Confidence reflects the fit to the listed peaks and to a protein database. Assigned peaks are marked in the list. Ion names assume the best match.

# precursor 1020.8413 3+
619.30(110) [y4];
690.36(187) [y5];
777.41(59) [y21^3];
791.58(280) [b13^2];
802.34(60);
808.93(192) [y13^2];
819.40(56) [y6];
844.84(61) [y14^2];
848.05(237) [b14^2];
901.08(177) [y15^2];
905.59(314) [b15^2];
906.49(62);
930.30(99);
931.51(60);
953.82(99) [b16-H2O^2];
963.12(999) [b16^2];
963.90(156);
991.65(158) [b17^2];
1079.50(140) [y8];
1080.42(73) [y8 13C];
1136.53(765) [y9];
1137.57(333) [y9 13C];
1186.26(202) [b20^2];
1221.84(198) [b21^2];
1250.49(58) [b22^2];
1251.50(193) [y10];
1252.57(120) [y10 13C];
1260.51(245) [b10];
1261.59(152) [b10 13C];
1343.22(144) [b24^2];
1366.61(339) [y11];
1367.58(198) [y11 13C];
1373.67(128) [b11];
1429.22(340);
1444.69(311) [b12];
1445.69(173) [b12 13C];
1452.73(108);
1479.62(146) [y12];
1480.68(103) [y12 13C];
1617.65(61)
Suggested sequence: [TMT6plex]-VELC[Carbamidomethyl]AQGSADLAHLDDGPYEAGGEK[TMT6plex], 99%
Modifications: a TMT 6/10/11-plex tag on the N-terminus, carbamidomethylation on C4 and a TMT 6/10/11-plex tag on K25; Molecular formula: C125[13C]8H208N32[15N]2O46S; Matched intensity: 88%; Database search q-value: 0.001; Measured neutral mass: 3059.502 Da; Order not shown by the fragments: V1-C4, A5-D10, P18-Y19, G23-E24

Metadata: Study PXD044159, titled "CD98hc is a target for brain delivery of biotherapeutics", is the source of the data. The sample material stems from Homo sapiens. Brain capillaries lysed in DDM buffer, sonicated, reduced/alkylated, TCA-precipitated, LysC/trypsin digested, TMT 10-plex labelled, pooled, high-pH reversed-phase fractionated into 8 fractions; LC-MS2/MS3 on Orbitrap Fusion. The protease used was trypsin. The spectra come from Orbitrap Fusion, and fragmentation was by CID. Fragment masses are of low resolution, good to about 0.5 m/z.